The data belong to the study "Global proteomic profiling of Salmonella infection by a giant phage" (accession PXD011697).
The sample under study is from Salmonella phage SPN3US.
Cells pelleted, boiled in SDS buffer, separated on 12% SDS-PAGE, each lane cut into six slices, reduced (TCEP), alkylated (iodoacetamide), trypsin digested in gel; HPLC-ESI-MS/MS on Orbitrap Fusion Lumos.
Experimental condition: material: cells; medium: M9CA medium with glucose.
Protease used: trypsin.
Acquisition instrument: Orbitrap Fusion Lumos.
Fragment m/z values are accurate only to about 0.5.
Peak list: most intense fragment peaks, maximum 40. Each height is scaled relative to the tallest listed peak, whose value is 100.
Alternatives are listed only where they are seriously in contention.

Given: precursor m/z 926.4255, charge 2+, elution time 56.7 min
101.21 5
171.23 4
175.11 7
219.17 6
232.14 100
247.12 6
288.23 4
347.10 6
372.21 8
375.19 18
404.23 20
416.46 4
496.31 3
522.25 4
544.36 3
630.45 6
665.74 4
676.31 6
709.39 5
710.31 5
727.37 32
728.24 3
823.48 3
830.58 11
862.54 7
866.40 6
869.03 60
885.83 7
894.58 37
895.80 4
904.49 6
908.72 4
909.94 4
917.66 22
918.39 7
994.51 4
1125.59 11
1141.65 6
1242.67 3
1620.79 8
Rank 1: DMQFATFQRPPEGDGR (confident, 99%)
PTMs: none; Molecular formula: C79H118N24O26S; Monoisotopic mass: 1850.8370 Da; Precursor mass error: -0.3 ppm; Intensity explained: 74%; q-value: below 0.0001; Protein match: Putative major capsid protein (SPN3US_0075, G5DEG8); Location: 321-336
Peaks accounted for:
175.11,y1
232.14,y2
404.23,y4
727.37,y7
869.03,y15++
247.12,b2
375.19,b3
522.25,b4
1125.59,b9
1620.79,b14
709.39,y7-H2O
710.31,y7-NH3
866.40,y8-NH3
994.51,y9-NH3
1141.65,y10-NH3
1242.67,y11-NH3
676.31,b6-H2O
823.48,b7-H2O
830.58,b15-H2O++
219.17,a2
917.66,parent-H2O++
728.24,y7 isotope